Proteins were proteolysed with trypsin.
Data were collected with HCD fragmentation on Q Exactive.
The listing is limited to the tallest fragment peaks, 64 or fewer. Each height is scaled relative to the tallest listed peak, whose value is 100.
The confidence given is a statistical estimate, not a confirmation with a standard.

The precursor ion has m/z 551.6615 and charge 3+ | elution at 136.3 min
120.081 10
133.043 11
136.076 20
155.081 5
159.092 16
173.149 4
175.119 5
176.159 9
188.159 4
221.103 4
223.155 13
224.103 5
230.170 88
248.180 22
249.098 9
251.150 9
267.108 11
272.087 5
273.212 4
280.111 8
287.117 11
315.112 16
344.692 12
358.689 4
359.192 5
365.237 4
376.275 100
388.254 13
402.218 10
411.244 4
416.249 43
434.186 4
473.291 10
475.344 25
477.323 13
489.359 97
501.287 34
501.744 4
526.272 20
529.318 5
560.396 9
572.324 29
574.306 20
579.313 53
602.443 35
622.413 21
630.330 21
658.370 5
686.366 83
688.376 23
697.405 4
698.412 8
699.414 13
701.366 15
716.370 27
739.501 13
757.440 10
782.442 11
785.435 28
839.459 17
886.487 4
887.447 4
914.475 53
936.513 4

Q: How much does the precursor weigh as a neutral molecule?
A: By the relation M = (m/z − 1.00728) × 3, M is 1651.963 Da.

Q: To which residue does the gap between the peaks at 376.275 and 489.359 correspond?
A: The gap amounts to 113.084; the matching residue is leucine or isoleucine (L/I) at residue mass 113.084.

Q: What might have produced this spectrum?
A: [TMT6plex]-DGVANVEHILK[TMT6plex], 99%

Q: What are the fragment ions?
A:
| m/z | ion |
|---|---|
| 223.16 | internal HI-CO |
| 230.17 | tag ion |
| 249.10 | internal EH-H2O |
| 251.15 | internal HI |
| 267.11 | internal EH |
| 376.28 | y1 |
| 402.22 | b2 |
| 473.29 | a3 |
| 489.36 | y2 |
| 501.29 | b3 |
| 526.27 | b8 2+ |
| 572.32 | b4 |
| 574.31 | b9-NH3 2+ |
| 602.44 | y3 |
| 658.37 | a5 |
| 686.37 | b5 |
| 739.50 | y4 |
| 757.44 | a6 |
| 785.44 | b6 |
| 886.49 | a7 |
| 914.48 | b7 |

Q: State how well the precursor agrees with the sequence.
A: The calculated m/z equals 551.6627; accordingly, the error equals -2.2 ppm.

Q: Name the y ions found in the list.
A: y1, y2, y3 and y4.